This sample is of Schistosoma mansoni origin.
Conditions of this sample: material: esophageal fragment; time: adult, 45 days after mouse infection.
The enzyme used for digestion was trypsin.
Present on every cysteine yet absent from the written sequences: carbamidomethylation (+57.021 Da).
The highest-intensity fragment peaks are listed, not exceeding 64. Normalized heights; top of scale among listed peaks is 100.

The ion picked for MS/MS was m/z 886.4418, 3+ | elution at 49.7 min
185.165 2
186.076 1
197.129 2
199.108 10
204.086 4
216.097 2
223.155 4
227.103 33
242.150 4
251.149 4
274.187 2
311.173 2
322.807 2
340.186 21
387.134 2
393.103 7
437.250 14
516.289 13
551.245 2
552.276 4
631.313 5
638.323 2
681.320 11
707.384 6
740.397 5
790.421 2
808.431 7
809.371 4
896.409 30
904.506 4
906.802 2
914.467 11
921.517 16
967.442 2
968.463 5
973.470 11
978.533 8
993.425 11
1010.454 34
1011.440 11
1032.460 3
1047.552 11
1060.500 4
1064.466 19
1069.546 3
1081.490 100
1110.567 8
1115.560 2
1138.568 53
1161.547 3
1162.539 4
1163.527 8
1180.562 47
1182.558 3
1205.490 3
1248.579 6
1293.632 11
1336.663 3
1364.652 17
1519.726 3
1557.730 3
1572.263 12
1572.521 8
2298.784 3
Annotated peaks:
274.187: y2
437.250: y3
552.276: y4
681.320: y5
809.371: y6
896.409: y7
1010.454: y8
1081.490: y9
1180.562: y10
1293.632: y11
1519.726: y13
242.150: b3
707.384: b7
808.431: b8
921.517: b9
978.533: b10
1138.568: b11
1364.652: b13
993.425: y8-17
1064.466: y9-17
1162.539: y10-18
1163.527: y10-17
638.323: y11-18(2+)
967.442: y17-17(2+)
311.173: b4-18
790.421: b8-18
1110.567: a11
1336.663: a13
199.108: int(PE-28)
216.097: int(SQ)
223.155: int(LH-28)
227.103: int(PE)
251.149: int(LH)
340.186: int(PEL)
387.134: int(CPE)
Top hit: VAASQLHTLGCPELVANSQEDYVR
Match confidence: 0.99
Could also be: -
Modifications: only the fixed ones
Molecular formula: C113H181N33O39S
Calculated monoisotopic mass: 2656.2915 Da
Error: +4.5 ppm
Backbone bonds with an ion: 16 of 23
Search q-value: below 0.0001
Species: Schistosoma mansoni
Precursor neutral mass: 2656.304 Da
Order taken from the database: V1-A3, S4-H7, P12-E13, V23-R24